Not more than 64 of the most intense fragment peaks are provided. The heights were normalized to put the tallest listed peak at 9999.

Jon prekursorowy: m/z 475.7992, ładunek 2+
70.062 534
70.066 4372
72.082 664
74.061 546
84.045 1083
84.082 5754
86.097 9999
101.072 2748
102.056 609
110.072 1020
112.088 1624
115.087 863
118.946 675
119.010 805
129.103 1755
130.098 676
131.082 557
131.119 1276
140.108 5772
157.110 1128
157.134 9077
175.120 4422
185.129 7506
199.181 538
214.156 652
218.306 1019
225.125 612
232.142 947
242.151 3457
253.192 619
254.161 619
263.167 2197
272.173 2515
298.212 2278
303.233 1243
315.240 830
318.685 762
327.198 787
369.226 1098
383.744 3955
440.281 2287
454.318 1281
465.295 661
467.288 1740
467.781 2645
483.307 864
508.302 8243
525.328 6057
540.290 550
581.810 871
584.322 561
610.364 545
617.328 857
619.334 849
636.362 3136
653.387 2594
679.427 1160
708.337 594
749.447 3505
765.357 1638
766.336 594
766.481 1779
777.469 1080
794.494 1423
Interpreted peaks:
70.066: immonium P
84.045: immonium Q-NH3
86.097: immonium L/I
101.072: immonium Q
112.088: immonium R-NH3
157.110: y1-H2O
157.134: a2
175.120: y1
185.129: b2
214.156: internal-LQ-CO
242.151: internal-LQ
254.161: y2-H2O
263.167: y4++
272.173: y2
298.212: b3
318.685: y5-NH3++
327.198: y5++
383.744: y6++
440.281: y7++
467.288: p-NH3++
508.302: y4-NH3
525.328: y4
636.362: y5-NH3
653.387: y5
679.427: b6
749.447: y6-NH3
Leading candidate: ALLQPRPR (very high, 99%)
Chemical formula: C42H75N15O10; Explained intensity: 66%; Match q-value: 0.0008; From protein: NF-kappa-B inhibitor beta (NFKBIB, Q15653); Location: 145-152; Residues whose order the peaks leave open: P5-R6

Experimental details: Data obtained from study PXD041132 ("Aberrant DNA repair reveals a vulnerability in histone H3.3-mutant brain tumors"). Taxonomy: Homo sapiens. Sample details: strain: U2OS; material: cells (histone gel bands from total extract). Protease used: trypsin. The mass spectrometer used was Q Exactive HF, with HCD as the fragmentation method.